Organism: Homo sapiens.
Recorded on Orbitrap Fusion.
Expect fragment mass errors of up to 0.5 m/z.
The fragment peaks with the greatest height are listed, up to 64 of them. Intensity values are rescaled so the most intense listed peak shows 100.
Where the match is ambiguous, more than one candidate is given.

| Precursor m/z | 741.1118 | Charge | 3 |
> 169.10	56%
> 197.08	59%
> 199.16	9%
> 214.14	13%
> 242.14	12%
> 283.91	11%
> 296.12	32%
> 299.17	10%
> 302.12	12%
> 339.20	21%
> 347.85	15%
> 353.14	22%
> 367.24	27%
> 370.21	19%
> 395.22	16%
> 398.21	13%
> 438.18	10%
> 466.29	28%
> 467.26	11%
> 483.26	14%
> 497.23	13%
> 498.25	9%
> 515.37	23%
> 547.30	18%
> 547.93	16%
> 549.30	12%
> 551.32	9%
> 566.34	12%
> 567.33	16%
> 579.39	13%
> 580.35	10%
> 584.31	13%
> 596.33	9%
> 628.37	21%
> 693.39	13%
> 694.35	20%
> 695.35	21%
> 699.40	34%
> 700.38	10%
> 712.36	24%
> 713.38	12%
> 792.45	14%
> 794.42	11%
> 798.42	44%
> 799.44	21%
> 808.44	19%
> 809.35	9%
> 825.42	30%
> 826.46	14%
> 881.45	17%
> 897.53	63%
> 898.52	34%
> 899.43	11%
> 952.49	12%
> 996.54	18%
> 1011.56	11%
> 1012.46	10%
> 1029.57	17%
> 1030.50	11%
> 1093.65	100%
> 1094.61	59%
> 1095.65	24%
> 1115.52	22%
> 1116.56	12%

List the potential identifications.
QIQITQLFGVPVVVALNVFK[Label:13C(6)15N(2)] (very strong, 99%)

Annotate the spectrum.
a2 = 214.14 | b2 = 242.14 | y2 = 302.12 | b3-17 = 353.14 | b3 = 370.21 | b4 = 483.26 | y4-18 = 497.23 | y4 = 515.37 | y10(2+) = 547.30 | b5-18 = 566.34 | b5 = 584.31 | y5 = 628.37 | b6-18 = 694.35 | b6-17 = 695.35 | y6 = 699.40 | y6 iso1 = 700.38 | b6 or b13(2+) = 712.36 | y7 = 798.42 | y7 iso1 = 799.44 | b7-17 = 808.44 | b7-17 iso1 = 809.35 | b7 = 825.42 | b7 iso1 = 826.46 | y8 = 897.53 | y8 iso1 = 898.52 | y9 = 996.54 | b9-18 = 1011.56 | b9 = 1029.57 | b9 iso1 = 1030.50 | y10 = 1093.65 | y10 iso1 = 1094.61

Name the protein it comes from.
Monofunctional C1-tetrahydrofolate synthase, mitochondrial (MTHFD1L, Q6UB35), residues 784 to 803.

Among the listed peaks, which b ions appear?
b2, b3, b4, b5, b7 and b9.